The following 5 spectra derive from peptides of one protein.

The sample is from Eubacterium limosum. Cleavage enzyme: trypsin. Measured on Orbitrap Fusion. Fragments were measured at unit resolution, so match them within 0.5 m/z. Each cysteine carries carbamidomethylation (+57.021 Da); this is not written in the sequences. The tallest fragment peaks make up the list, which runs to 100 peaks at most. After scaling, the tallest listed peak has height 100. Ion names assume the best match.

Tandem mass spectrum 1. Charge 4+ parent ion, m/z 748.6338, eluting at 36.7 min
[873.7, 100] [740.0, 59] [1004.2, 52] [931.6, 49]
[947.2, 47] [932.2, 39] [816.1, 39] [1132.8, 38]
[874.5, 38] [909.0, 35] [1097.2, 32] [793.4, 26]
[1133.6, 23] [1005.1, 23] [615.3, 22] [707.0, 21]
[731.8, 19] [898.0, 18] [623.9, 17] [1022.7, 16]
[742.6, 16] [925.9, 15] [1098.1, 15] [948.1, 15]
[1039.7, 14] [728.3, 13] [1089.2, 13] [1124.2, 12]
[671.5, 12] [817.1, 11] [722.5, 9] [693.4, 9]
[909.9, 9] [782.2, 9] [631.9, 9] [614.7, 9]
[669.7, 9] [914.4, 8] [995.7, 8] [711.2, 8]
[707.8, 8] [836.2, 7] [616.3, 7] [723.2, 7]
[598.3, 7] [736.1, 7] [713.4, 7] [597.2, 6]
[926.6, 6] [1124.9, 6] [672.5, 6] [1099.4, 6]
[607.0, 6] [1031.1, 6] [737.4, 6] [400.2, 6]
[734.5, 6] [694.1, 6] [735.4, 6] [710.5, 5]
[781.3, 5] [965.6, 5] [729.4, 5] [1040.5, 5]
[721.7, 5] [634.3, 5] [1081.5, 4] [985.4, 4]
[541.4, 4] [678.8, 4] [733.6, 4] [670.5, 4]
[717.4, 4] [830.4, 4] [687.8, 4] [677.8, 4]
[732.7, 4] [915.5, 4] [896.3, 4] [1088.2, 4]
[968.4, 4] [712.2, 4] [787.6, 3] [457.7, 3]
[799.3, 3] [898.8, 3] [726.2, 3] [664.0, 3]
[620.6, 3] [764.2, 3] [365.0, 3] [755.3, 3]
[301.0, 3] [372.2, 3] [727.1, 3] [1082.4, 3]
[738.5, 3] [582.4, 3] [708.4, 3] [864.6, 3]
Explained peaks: 671.5 -> y11++, 707.0 -> y12++, 742.6 -> y13++, 816.1 -> y14++, 873.7 -> y15++, 631.9 -> y16+++, 1004.2 -> y17++, 669.7 -> y17+++, 1039.7 -> y18++, 693.4 -> y18+++, 1097.2 -> y19++, 731.8 -> y19+++, 1132.8 -> y20++, 793.4 -> y21+++, 898.0 -> y24+++, 931.6 -> y25+++, 301.0 -> b3, 372.2 -> b4, 615.3 -> b6, 728.3 -> b7, 799.3 -> b8, 914.4 -> b9, 985.4 -> b10, 947.2 -> y16++ or b18++, 616.3 -> b6 isotope, 729.4 -> b7 isotope, 915.5 -> b9 isotope
Matches:
1. AQTANEIADANFDFAAEIEESLKPIRK (prob. 0.99)

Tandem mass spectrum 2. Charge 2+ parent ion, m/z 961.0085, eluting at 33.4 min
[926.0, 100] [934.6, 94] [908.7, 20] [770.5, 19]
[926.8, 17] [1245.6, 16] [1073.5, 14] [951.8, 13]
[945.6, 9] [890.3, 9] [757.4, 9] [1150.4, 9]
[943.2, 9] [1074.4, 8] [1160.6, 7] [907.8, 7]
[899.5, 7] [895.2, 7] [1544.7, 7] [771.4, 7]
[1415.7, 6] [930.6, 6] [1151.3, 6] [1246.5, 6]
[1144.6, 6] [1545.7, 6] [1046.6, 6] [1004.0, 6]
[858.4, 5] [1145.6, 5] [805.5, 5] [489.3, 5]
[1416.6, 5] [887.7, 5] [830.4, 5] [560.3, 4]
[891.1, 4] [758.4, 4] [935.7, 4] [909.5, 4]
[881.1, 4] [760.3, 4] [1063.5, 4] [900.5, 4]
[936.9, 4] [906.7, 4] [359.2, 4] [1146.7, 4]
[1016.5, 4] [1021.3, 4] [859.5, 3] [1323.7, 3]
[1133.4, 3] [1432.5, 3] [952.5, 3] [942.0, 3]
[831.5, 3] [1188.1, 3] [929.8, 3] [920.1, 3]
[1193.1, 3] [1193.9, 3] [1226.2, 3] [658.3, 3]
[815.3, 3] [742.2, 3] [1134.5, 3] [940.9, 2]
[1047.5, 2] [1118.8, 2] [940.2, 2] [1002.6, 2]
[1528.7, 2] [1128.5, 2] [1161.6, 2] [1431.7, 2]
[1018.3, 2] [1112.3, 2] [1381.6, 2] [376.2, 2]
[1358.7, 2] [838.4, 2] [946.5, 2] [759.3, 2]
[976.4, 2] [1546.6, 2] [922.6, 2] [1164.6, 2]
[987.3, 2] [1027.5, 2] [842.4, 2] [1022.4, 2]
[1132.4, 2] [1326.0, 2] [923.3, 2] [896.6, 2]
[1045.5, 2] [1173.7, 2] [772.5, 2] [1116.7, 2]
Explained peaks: 359.2 -> y3, 757.4 -> y6, 858.4 -> y7, 945.6 -> y8, 1016.5 -> y9, 1073.5 -> y10, 1144.6 -> y11, 1245.6 -> y12, 1415.7 -> y14, 976.4 -> b10, 1063.5 -> b11, 1164.6 -> b12, 658.3 -> b6-H2O, 760.3 -> b7-NH3, 830.4 -> b8-H2O, 1045.5 -> b11-H2O, 1544.7 -> b15-H2O, 951.8 -> precursor-H2O++, 758.4 -> y6 isotope, 859.5 -> y7 isotope, 946.5 -> y8 isotope, 1074.4 -> y10 isotope, 1246.5 -> y12 isotope, 1416.6 -> y14 isotope
Matches:
1. YQTIGITAGASTPDWIVK (prob. 0.99)

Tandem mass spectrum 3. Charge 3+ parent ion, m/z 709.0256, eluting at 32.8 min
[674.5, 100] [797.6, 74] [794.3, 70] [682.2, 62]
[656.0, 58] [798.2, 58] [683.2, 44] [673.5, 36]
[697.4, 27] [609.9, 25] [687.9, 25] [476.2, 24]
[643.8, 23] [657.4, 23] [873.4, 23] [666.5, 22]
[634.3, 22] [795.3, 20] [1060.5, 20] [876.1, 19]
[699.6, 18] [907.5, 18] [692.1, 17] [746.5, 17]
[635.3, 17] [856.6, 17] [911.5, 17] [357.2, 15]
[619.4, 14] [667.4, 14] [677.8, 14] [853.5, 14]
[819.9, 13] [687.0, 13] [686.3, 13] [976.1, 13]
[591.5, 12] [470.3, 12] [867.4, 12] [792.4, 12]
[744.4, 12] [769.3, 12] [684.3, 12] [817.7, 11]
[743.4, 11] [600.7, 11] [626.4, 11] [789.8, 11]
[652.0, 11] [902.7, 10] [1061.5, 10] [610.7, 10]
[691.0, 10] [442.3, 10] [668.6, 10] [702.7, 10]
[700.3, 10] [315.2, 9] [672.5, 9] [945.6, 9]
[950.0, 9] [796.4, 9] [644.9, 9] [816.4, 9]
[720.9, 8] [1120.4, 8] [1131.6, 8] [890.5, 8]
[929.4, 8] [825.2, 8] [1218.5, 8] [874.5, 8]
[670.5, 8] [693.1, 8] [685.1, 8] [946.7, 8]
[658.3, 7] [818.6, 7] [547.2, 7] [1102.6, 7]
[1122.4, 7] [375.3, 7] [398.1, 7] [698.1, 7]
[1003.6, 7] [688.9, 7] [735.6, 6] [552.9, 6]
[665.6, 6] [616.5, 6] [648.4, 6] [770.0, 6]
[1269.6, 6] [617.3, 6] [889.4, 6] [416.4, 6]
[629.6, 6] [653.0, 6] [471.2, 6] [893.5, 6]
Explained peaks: 375.3 -> y3, 476.2 -> y4, 547.2 -> y5, 634.3 -> y6, 794.3 -> y7, 907.5 -> y8, 1122.4 -> y10, 1269.6 -> y11, 692.1 -> y12++, 797.6 -> y14++, 743.4 -> b7, 856.6 -> b8, 1003.6 -> b9, 1218.5 -> b11, 609.9 -> b11++, 666.5 -> b12++, 746.5 -> b13++, 789.8 -> b14++, 876.1 -> b16++, 976.1 -> b18++, 889.4 -> y8-H2O, 816.4 -> b15-H2O++, 795.3 -> y7 isotope
Matches:
1. SKADEIVIFNTICSATAER (prob. 0.99)

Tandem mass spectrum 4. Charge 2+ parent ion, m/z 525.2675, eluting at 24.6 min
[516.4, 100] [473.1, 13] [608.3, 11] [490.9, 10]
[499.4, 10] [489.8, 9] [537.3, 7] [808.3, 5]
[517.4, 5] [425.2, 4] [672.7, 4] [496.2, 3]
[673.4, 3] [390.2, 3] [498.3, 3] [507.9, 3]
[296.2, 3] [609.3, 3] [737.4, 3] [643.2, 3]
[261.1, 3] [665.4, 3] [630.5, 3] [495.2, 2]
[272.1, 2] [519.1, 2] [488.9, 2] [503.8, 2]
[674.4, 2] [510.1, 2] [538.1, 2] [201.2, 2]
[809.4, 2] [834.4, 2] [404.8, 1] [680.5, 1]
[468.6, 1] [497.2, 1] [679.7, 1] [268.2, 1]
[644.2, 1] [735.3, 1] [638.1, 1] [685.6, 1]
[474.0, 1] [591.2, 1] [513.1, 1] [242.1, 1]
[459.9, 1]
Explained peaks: 261.1 -> y2, 390.2 -> y3, 537.3 -> y4, 608.3 -> y5, 737.4 -> y6, 808.3 -> y7, 296.2 -> b3-NH3, 425.2 -> b4-NH3, 495.2 -> b5-H2O, 496.2 -> b5-NH3, 643.2 -> b6-NH3, 516.4 -> precursor-H2O++, 497.2 -> b5-NH3 isotope, 538.1 -> y4 isotope, 609.3 -> y5 isotope, 644.2 -> b6-NH3 isotope, 809.4 -> y7 isotope
Matches:
1. QLAEAFENK (prob. 0.99)

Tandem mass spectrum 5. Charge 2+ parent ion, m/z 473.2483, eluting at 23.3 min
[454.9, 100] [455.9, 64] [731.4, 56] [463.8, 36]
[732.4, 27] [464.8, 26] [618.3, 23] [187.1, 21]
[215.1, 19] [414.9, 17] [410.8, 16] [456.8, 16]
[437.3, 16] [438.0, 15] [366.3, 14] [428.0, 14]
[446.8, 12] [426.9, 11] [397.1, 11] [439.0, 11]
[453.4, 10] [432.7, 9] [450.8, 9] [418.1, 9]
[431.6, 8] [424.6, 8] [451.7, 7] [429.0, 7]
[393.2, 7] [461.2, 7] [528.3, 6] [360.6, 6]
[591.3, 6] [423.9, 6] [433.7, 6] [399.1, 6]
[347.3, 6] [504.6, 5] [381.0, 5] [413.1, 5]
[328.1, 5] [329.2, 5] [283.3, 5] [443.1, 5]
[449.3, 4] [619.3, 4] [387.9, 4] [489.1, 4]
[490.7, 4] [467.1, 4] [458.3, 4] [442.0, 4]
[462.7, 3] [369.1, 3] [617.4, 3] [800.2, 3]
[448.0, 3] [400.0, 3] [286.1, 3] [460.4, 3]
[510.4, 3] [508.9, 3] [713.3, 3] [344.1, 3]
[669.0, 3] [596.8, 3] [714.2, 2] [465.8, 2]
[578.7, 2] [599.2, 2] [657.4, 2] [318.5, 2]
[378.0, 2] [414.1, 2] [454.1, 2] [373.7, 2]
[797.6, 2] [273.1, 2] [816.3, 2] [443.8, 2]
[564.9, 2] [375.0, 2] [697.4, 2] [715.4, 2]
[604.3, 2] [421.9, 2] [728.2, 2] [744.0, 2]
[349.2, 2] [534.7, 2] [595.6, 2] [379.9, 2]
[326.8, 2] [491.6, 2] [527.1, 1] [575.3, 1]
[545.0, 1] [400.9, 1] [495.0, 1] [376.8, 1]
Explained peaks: 418.1 -> y4, 618.3 -> y6, 731.4 -> y7, 366.3 -> y7++, 215.1 -> b2, 328.1 -> b3, 528.3 -> b5, 599.2 -> b6, 187.1 -> a2, 463.8 -> precursor-H2O++, 619.3 -> y6 isotope, 732.4 -> y7 isotope
Matches:
1. DVIEAAEAK (prob. 0.99)

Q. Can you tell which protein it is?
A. 4-hydroxy-3-methylbut-2-enyl diphosphate reductase (ispH, A0AAC9W4U9).

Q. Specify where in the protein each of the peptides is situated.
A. DVIEAAEAK (79-87), SKADEIVIFNTICSATAER (178-196), YQTIGITAGASTPDWIVK (252-269), AQTANEIADANFDFAAEIEESLKPIRK (297-323), QLAEAFENK (403-411).

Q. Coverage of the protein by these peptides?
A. Together they cover 82 out of 730 residues (11%).